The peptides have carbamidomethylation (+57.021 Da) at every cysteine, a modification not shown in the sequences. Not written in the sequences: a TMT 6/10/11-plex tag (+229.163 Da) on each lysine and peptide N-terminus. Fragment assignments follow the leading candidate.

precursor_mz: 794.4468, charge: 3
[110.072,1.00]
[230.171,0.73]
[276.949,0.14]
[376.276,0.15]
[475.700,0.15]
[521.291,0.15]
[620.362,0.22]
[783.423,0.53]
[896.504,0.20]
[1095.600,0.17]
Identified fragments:
y1+ 376.276
b2+ 521.291
b3+ 620.362
b4+ 783.423
b5+ 896.504
b7+ 1095.600
imm(H) 110.072
whole tag 230.171
Top hit: QYVYLQAHFPSVTLEK
Reliability: 90%
Calculated mass: 2380.3197 Da
Error: -0.5 ppm
Explained intensity: 92%
Bond coverage: 6 of 15
Measured neutral mass: 2380.319 Da
Residues whose order the peaks leave open: Q1-Y2, Q6-A7, H8-E15

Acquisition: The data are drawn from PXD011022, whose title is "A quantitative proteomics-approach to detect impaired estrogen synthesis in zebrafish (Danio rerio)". In terms of species, the sample is from Danio rerio. Experimental condition: material: liver; time: 21 days exposure. Digested with trypsin. Measured on Q Exactive.